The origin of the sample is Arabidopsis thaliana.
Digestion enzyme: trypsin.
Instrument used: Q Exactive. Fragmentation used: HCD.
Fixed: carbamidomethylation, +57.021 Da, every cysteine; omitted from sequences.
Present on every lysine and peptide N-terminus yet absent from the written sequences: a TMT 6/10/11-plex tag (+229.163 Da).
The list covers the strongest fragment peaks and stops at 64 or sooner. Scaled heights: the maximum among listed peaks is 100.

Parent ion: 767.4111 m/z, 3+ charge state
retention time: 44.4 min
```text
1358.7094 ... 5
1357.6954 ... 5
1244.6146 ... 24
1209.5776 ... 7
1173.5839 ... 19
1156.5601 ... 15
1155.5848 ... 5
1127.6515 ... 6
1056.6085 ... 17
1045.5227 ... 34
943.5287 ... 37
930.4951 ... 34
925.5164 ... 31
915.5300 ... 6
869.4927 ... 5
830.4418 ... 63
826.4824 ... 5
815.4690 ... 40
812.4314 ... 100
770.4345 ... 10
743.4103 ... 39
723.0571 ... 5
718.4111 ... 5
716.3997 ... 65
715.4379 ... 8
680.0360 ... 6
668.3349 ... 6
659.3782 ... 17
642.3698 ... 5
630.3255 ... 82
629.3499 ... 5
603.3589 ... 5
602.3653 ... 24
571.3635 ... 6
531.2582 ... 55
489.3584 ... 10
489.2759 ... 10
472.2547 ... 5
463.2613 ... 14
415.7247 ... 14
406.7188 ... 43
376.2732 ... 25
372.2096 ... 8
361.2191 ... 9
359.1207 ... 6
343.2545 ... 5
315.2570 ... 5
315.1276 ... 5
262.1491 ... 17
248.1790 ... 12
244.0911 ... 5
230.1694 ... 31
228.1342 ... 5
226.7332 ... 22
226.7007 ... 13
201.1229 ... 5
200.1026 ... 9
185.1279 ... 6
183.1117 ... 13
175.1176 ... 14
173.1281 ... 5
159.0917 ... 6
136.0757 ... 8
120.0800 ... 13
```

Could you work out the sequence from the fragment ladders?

The precursor ion at m/z 767.4111 carries charge 3+, so its neutral mass is 2299.211 Da.

y series, C-terminal end first, starting from the mass of water plus a proton (19.018):
y1 175.1176: +156.0998 = R
y2 262.1491: +87.0315 = S
y3 361.2191: +99.0700 = V
y4 489.2759: +128.0568 = Q
y5 602.3653: +113.0894 = L/I
y6 659.3782: +57.0129 = G
y7 716.3997: +57.0215 = G
y8 815.4690: +99.0693 = V
y9 930.4951: +115.0261 = D
y10 1045.5227: +115.0276 = D
y11 1173.5839: +128.0612 = Q
y12 1244.6146: +71.0307 = A
y13 1357.6954: +113.0808 = L/I
The whole peptide (MH+) lies 942.52 above the last y ion, matching a gap (residues unknown)

b series, N-terminal residue first, counted from a proton (1.007):
b ion 531.2582: +530.2509 = a gap that fits D + W, after taking off the terminal +229.16 (order open)
b ion 630.3255: +99.0673 = V
b ion 743.4103: +113.0848 = L/I
b ion 830.4418: +87.0315 = S
b ion 943.5287: +113.0869 = L/I
b ion 1056.6085: +113.0798 = L/I
b ion 1127.6515: +71.0430 = A

From these steps alone: <530.2509>VLSLLAQDDVGGLQVSR. Any L could be I.

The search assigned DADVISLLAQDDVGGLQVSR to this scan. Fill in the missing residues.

(tmt)-DAD weighs 530.254, for the gap of 530.2509.
Whole peptide: calculated 2299.222 Da, measured 2299.211.

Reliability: 99%
Ion assignments:
173.1281,internal-IS-CO
175.1176,y1
183.1117,internal-IS-H2O
185.1279,internal-LA
200.1026,internal-AQ
201.1229,internal-IS
228.1342,internal-QV
230.1694,intact tag
244.0911,internal-QD
262.1491,y2
315.1276,internal-AQD
359.1207,internal-QDD
361.2191,y3
472.2547,y4-NH3
489.2759,y4
531.2582,b3
602.3653,y5
603.3589,y5+i
630.3255,b4
659.3782,y6
716.3997,y7
743.4103,b5
812.4314,b6-H2O
815.4690,y8
830.4418,b6
915.5300,a7
925.5164,b7-H2O
930.4951,y9
943.5287,b7
1045.5227,y10
1056.6085,b8
1127.6515,b9
1156.5601,y11-NH3
1173.5839,y11
1244.6146,y12
1357.6954,y13
1358.7094,y13+i